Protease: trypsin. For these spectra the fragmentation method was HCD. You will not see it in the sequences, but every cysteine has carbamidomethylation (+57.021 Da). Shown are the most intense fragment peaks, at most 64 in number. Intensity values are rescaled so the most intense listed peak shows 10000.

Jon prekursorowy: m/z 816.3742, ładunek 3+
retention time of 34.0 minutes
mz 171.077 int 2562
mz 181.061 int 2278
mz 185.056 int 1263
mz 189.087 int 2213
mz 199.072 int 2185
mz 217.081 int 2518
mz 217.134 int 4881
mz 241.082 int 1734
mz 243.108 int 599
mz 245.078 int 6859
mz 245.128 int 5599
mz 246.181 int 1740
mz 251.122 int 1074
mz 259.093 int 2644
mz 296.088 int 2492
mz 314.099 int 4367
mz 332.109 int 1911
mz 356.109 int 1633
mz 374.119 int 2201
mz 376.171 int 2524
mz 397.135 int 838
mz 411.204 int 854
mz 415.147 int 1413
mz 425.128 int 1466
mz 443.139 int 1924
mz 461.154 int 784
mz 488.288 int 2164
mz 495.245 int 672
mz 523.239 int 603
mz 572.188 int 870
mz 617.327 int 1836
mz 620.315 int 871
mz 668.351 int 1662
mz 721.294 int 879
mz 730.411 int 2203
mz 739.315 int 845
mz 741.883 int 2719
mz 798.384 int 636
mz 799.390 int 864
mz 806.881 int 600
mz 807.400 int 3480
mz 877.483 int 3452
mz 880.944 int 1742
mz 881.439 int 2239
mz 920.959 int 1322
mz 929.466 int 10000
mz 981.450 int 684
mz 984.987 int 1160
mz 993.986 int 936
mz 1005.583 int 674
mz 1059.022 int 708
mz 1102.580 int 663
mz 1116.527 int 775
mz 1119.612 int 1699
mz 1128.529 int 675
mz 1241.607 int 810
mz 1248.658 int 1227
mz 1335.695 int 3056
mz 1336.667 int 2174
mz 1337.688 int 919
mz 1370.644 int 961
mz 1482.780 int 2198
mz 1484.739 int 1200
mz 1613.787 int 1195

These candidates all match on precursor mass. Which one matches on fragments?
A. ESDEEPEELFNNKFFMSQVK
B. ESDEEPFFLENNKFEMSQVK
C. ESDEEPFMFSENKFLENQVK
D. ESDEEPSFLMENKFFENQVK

Candidate C, ESDEEPFMFSENKFLENQVK.

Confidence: 99%
Peaks accounted for: 246.181 is y2+ +VK | 488.288 is y4+ +NQ | 617.327 is y5+ +E | 730.411 is y6+ +L | 877.483 is y7+ +F | 1005.583 is y8+ +K | 1119.612 is y9+ +N | 1248.658 is y10+ +E | 1335.695 is y11+ +S | 668.351 is y11++ | 1482.780 is y12+ +F | 741.883 is y12++ | 1613.787 is y13+ +M | 807.400 is y13++ | 880.944 is y14++ +F | 929.466 is y15++ +P | 993.986 is y16++ +E | 217.081 is b2+ +ES | 332.109 is b3+ +D | 461.154 is b4+ +E | 1102.580 is y9-NH3+ | 920.959 is y15-NH3++ | 984.987 is y16-H2O++ | 199.072 is b2-H2O+ | 314.099 is b3-H2O+ | 443.139 is b4-H2O+ | 572.188 is b5-H2O+ | 189.087 is a2+ | 217.134 is int(PF-CO) | 241.082 is int(EE-H2O) | 243.108 is int(NQ) | 245.078 is int(DE) | 245.128 is int(PF) | 259.093 is int(EE) | 356.109 is int(DEE-H2O) | 374.119 is int(DEE) | 376.171 is int(PFM) | 523.239 is int(PFMF) | 739.315 is int(PFMFSE) | 881.439 is y14++ isotope